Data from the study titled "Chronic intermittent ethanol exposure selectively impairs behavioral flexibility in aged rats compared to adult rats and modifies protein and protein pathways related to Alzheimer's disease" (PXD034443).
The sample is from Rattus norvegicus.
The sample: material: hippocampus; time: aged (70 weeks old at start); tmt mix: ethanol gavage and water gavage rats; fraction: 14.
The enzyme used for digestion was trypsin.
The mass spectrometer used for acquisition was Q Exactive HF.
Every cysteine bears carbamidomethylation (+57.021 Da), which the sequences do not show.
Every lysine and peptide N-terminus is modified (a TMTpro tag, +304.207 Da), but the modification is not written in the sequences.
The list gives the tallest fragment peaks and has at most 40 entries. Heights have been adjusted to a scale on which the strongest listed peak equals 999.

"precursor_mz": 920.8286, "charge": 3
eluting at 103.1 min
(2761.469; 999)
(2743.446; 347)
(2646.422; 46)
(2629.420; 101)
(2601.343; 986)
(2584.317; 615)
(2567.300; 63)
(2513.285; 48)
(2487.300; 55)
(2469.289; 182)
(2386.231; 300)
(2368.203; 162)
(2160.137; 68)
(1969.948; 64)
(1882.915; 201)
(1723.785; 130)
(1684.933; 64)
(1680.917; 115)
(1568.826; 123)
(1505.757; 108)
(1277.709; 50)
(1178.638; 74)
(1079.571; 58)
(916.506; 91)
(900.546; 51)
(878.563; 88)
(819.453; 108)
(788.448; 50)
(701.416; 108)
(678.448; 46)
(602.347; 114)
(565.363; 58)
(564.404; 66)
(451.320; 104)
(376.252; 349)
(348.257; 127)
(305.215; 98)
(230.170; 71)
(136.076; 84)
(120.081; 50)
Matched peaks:
ion	m/z
y2	565.363
y3	678.448
y5	878.563
y7	1178.638
y8	1277.709
y10	1568.826
b1	376.252
b3	602.347
b4	701.416
b5	788.448
b6	916.506
b7	1079.571
b13	1882.915
b14	1969.948
y17-NH3	2368.203
a1	348.257
imm. Y	136.076
cleaved tag	305.215
What it could be:
1. APEVSQYIYQVYDSILKN plus a sodium ion in place of a proton (+21.982 Da), site not determined, 0.90
Source protein: AP-2 complex subunit beta (Ap2b1, P62944)
Location: 920-937
Taxon: Rattus norvegicus